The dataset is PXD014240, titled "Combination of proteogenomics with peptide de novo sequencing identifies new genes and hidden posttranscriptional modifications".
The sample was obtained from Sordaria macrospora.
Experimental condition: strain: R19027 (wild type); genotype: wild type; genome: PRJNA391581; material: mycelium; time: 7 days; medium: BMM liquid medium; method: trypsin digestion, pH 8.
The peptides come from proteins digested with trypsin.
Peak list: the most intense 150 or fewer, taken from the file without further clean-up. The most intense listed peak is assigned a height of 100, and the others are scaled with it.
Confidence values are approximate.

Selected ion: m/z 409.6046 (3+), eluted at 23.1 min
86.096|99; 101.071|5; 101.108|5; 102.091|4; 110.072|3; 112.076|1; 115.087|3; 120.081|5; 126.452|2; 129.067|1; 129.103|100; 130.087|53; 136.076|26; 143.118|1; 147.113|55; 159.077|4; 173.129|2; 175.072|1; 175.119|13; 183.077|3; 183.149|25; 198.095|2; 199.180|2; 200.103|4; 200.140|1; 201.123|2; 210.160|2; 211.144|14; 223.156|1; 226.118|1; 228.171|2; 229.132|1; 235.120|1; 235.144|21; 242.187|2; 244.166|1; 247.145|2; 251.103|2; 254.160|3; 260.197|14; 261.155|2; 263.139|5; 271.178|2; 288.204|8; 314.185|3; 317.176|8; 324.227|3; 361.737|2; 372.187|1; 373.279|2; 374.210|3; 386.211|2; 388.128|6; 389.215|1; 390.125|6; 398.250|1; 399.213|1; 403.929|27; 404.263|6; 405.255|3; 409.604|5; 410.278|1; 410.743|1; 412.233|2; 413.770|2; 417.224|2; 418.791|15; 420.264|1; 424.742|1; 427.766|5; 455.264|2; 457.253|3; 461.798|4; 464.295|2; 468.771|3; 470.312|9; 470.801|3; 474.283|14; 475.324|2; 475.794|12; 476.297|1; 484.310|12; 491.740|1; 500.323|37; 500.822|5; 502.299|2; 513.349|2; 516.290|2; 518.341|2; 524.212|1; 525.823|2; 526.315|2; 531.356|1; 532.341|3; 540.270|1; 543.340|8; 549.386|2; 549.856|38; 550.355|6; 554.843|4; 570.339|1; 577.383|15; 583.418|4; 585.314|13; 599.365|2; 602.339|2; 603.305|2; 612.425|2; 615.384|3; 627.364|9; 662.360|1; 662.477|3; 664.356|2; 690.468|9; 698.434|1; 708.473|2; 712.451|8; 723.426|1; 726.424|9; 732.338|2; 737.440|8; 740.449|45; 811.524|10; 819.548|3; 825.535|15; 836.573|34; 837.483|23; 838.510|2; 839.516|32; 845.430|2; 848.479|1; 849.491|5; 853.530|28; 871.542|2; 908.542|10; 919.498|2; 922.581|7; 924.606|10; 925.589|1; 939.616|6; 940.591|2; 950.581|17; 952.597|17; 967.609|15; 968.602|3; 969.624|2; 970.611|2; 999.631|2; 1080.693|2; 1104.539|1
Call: KVYPRPLLIK [99%]
Theoretical neutral mass: 1225.7911 Da
Bonds covered: 7 of 9
Protein match: Uncharacterized protein (SMACR_03336, A0A8S8ZG01)
Residues: 1050-1059
Species: Sordaria macrospora
Order not fixed by the main ion series: P4-R5, P6-L7
Identified fragments:
  86.096 immonium L/I
  101.108 a1
  129.103 y1-H2O
  130.087 y1-NH3
  136.076 immonium Y
  147.113 y1
  210.160 b2-H2O
  211.144 b2-NH3
  228.171 b2
  235.144 int(VY-CO)
  242.187 y2-H2O
  254.160 int(PR)
  260.197 y2
  263.139 int(VY)
  314.185 b5-NH3(2+)
  324.227 int(PLL)
  373.279 y3
  374.210 b3-NH3
  403.929 p-NH3(3+)
  404.263 p-NH3(3+) isotope
  409.604 p(3+)
  417.224 int(YPR)
  418.791 y7(2+)
  427.766 b7(2+)
  464.295 int(PRPL)
  475.794 b8-NH3(2+)
  476.297 b8-NH3(2+) isotope
  484.310 b8(2+)
  500.323 y8(2+)
  500.822 y8(2+) isotope
  516.290 int(VYPR)
  532.341 b9-NH3(2+)
  549.856 y9(2+)
  550.355 y9(2+) isotope
  577.383 int(PRPLL)
  583.418 y5
  627.364 b5-NH3
  690.468 int(PRPLLI)
  723.426 b6-H2O
  819.548 y7-NH3
  836.573 y7
  939.616 a8
  950.581 b8-NH3
  967.609 b8
  999.631 y8
  1080.693 b9